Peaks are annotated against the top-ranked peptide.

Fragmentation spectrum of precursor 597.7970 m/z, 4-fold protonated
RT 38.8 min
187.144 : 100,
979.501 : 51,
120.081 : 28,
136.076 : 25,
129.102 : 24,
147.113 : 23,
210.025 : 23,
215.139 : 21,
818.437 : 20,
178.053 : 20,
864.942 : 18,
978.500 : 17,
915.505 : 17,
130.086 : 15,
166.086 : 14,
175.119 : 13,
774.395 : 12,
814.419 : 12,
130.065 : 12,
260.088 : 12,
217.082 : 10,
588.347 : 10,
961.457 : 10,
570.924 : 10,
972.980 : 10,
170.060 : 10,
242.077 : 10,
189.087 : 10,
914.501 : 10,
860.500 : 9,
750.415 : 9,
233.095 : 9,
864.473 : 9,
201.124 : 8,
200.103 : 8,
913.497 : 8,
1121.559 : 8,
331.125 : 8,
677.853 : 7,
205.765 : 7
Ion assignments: 175.119 is y1, 677.853 is y11^2, 814.419 is y14^2, 864.942 is y15^2, 972.980 is y17^2, 260.088 is b3, 331.125 is b4, 242.077 is b3-18
Peptide: GSDALSETSSVSHIEDLEKVER
Est. probability: 0.90
Other candidates: none found
Modifications: none
Formula: C98H162N28O41
Theoretical neutral mass: 2387.1452 Da
Intensity explained: 14%
Neutral mass: 2387.159 Da

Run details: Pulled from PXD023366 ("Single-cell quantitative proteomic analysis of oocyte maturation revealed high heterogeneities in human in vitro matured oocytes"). The sample under study is from Homo sapiens. Sample conditions: material: oocyte (single cell); time: germinal vesicle stage; treatment: none (immature). Cleavage enzyme: trypsin. Note that the data were acquired on Q Exactive HF with HCD fragmentation.